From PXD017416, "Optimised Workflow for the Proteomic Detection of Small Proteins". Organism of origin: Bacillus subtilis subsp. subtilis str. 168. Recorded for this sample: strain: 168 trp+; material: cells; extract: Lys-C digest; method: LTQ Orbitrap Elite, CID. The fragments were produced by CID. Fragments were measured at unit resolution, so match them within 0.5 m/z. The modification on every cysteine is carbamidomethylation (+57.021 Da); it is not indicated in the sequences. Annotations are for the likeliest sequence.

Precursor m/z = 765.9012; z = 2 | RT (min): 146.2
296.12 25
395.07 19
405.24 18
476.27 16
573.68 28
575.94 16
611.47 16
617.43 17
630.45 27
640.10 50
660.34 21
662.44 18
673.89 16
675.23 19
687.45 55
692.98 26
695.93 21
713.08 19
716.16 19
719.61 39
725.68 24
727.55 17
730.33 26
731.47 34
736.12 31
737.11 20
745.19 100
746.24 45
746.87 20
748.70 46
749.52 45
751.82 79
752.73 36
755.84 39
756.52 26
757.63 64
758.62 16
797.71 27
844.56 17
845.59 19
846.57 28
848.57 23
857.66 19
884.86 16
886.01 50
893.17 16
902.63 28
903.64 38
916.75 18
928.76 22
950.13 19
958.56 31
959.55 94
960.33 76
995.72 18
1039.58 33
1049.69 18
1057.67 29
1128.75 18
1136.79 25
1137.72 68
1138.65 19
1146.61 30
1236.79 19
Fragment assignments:
y5	617.43
y6 +L	730.33
y7 +D	845.59
y8 +G	902.63
y9 +F	1049.69
y10 +S	1136.79
b2 +[Carbamyl]-DH	296.12
b3 +V	395.07
ID: [Carbamyl]-DHVSFGDLPLFLK, unlikely